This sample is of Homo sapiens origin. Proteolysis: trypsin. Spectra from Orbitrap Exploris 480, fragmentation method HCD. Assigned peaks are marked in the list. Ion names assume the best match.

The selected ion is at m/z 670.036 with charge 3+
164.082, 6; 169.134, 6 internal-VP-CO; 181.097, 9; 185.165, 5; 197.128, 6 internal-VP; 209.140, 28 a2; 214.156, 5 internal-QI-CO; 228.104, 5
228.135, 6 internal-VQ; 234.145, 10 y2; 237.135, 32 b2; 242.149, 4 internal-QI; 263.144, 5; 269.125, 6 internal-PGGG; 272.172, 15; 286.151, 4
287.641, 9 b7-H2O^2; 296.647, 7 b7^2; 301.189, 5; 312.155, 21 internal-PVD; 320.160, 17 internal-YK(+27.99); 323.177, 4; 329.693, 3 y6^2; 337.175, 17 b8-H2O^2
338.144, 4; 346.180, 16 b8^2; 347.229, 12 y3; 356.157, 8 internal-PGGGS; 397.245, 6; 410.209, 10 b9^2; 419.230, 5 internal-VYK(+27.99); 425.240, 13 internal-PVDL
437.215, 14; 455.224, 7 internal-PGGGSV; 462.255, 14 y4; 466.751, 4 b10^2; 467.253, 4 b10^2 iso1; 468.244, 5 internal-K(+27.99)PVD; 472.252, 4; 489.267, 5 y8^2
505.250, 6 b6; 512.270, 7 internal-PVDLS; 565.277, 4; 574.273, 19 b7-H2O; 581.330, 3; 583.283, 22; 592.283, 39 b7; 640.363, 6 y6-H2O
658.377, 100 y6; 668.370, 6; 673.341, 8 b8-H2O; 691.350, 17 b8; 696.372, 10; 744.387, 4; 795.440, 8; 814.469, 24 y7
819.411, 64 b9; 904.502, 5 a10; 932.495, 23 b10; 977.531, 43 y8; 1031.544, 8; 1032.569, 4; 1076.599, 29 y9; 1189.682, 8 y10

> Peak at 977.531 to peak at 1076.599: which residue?
Subtraction gives 99.068, which matches the residue mass of valine (V) (99.068).

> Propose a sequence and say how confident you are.
HVPGGGSVQIVYK(+27.99)PVDLSK (fairly confident, 90%)